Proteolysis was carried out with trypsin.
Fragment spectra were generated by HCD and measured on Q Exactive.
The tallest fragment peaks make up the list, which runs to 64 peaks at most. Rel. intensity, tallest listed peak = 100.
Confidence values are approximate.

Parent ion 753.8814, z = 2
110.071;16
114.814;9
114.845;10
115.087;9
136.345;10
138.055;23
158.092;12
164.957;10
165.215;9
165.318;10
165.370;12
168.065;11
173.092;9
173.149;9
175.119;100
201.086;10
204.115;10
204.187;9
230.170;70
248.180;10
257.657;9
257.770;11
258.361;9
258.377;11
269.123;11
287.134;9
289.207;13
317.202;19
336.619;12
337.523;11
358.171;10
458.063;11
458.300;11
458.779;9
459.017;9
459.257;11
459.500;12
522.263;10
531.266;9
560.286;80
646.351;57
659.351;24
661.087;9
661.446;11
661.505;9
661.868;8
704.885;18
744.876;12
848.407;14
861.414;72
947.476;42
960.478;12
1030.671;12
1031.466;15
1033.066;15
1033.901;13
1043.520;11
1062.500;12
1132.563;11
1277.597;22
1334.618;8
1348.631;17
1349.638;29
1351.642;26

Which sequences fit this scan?
(+229.16)-SQDVSDVTAAER
Posterior probability: 0.99

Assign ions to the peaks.
175.12 = y1, 646.35 = y6, 848.41 = y8, 947.48 = y9, 1062.50 = y10, 317.20 = b1, 560.29 = b3, 659.35 = b4, 861.41 = b6, 960.48 = b7, 1132.56 = b9, 158.09 = y1-NH3, 287.13 = y2-NH3, 358.17 = y3-NH3, 1043.52 = b8-H2O, 289.21 = a1, 744.88 = precursor-H2O++, 173.09 = internal-TA, 201.09 = internal-AE, 230.17 = whole tag

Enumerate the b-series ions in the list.
b1, b3, b4, b6, b7 and b9.

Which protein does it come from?
Transcription initiation factor TFIID subunit 11 (Taf11, Q99JX1), residues 60 to 71.